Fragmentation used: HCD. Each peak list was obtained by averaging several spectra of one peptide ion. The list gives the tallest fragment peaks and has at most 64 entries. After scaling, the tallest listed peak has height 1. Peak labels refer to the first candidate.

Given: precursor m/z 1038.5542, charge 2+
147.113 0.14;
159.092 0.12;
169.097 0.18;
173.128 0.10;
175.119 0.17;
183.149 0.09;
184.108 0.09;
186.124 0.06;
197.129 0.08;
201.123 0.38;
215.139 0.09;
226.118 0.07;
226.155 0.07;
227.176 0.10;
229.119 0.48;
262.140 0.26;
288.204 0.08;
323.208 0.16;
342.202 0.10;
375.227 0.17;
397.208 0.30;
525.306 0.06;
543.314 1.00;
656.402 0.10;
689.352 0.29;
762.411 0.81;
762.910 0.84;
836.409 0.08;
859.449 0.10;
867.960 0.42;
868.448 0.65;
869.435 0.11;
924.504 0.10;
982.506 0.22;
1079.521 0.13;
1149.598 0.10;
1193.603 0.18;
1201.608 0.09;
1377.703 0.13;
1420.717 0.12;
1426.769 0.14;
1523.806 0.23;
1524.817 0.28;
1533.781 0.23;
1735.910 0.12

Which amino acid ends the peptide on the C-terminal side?
Lysine, K.

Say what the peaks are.
y1 (147.113), immonium W (159.092), int. PA (169.097), a2 (201.123), int. PK (226.155), int. LL (227.176), b2 (229.119), y2 (262.140), int. PPK (323.208), b3 (342.202), y3 (375.227), int. PALD (397.208), y5-H2O (525.306), y5 (543.314), y6 (656.402), y13 2+ (762.411), y13 2+ M+1 (762.910), y15-NH3 2+ (859.449), y15 2+ (867.960), y15 2+ M+1 (868.448), y16 2+ (924.504), y10 (1201.608), b12 (1420.717), y12 (1426.769), y13 (1523.806), y13 M+1 (1524.817), b13 (1533.781)

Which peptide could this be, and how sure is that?
DLLPNPPKTWEEIPALDK - 0.99

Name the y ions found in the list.
y1, y2, y3, y5, y6, y10, y12, y13, y15 and y16.

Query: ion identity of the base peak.
The signal at m/z 543.314 corresponds to y5, namely the last 5 residues (PALDK), charge 1+.